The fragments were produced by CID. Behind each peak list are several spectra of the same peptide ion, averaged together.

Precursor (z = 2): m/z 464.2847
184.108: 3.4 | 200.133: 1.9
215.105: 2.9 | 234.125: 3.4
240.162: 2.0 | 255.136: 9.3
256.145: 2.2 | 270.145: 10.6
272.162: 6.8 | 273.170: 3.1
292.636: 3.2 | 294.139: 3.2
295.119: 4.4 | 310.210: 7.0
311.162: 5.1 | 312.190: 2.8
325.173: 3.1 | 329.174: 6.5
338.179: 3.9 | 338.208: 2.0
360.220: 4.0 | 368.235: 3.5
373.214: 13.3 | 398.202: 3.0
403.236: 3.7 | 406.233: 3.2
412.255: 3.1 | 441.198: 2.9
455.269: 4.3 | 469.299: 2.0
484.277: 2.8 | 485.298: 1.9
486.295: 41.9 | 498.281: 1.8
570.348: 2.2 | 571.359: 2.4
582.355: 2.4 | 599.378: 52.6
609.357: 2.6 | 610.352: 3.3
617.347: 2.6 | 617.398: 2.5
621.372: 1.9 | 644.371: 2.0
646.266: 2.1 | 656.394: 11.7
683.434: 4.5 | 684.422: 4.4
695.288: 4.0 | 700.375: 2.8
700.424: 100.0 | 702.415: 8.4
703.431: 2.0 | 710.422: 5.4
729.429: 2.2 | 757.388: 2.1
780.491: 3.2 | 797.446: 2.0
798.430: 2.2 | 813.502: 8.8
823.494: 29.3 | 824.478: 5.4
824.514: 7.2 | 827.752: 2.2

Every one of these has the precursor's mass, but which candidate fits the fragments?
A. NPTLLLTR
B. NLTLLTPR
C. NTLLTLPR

Option B: NLTLLTPR.

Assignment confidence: 99%
Fragment assignments: y2 (272.162) | y3 (373.214) | y4 (486.295) | y5 (599.378) | y6 (700.424) | y7 (813.502) | b3 (329.174) | b6 (656.394) | y2-NH3 (255.136) | y5-NH3 (582.355) | b3-H2O (311.162) | a2 (200.133) | precursor-H2O²⁺ (455.269) | int. LTP (312.190)